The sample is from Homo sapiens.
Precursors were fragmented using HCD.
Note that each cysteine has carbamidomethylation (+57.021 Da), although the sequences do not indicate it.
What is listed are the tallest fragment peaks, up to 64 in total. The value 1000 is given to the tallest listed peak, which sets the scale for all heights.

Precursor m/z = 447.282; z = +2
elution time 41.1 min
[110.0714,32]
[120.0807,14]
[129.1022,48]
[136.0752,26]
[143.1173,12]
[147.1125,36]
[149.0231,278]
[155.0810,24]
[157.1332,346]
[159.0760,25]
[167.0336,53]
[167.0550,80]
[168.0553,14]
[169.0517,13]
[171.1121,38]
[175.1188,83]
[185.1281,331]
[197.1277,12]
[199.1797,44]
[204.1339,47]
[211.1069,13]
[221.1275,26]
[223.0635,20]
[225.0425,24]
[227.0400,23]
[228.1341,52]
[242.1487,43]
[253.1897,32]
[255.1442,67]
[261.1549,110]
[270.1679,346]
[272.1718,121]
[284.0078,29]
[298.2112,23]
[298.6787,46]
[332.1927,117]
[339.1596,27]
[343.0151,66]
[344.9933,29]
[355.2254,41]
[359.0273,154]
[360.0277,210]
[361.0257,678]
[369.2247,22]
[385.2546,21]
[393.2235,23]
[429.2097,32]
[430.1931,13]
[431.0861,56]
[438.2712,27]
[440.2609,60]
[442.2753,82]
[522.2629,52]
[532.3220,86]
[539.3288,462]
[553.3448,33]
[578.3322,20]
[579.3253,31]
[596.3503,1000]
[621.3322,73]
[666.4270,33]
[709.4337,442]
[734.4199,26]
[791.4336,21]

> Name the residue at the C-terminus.
Arginine (R).

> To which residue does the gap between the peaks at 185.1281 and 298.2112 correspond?
Here the gap is 113.0831, a match for leucine or isoleucine (L/I) with its residue mass of 113.0841.

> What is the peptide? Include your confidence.
1) ALIGPGIPR (0.99)

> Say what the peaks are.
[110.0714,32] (?)
[120.0807,14] (?)
[129.1022,48] (?)
[136.0752,26] (?)
[143.1173,12] (internal-IG-CO)
[147.1125,36] (?)
[149.0231,278] (?)
[155.0810,24] (internal-GP)
[157.1332,346] (a2)
[159.0760,25] (?)
[167.0336,53] (?)
[167.0550,80] (?)
[168.0553,14] (?)
[169.0517,13] (?)
[171.1121,38] (internal-IG)
[175.1188,83] (y1)
[185.1281,331] (b2)
[197.1277,12] (?)
[199.1797,44] (?)
[204.1339,47] (?)
[211.1069,13] (?)
[221.1275,26] (?)
[223.0635,20] (?)
[225.0425,24] (?)
[227.0400,23] (?)
[228.1341,52] (?)
[242.1487,43] (?)
[253.1897,32] (?)
[255.1442,67] (y2-NH3)
[261.1549,110] (?)
[270.1679,346] (y5(2+))
[272.1718,121] (y2)
[284.0078,29] (?)
[298.2112,23] (b3)
[298.6787,46] (y6(2+))
[332.1927,117] (?)
[339.1596,27] (?)
[343.0151,66] (?)
[344.9933,29] (?)
[355.2254,41] (?)
[359.0273,154] (?)
[360.0277,210] (?)
[361.0257,678] (?)
[369.2247,22] (?)
[385.2546,21] (y3)
[393.2235,23] (?)
[429.2097,32] (?)
[430.1931,13] (?)
[431.0861,56] (?)
[438.2712,27] (p-H2O(2+))
[440.2609,60] (?)
[442.2753,82] (y4)
[522.2629,52] (?)
[532.3220,86] (?)
[539.3288,462] (y5)
[553.3448,33] (?)
[578.3322,20] (?)
[579.3253,31] (y6-NH3)
[596.3503,1000] (y6)
[621.3322,73] (?)
[666.4270,33] (?)
[709.4337,442] (y7)
[734.4199,26] (?)
[791.4336,21] (?)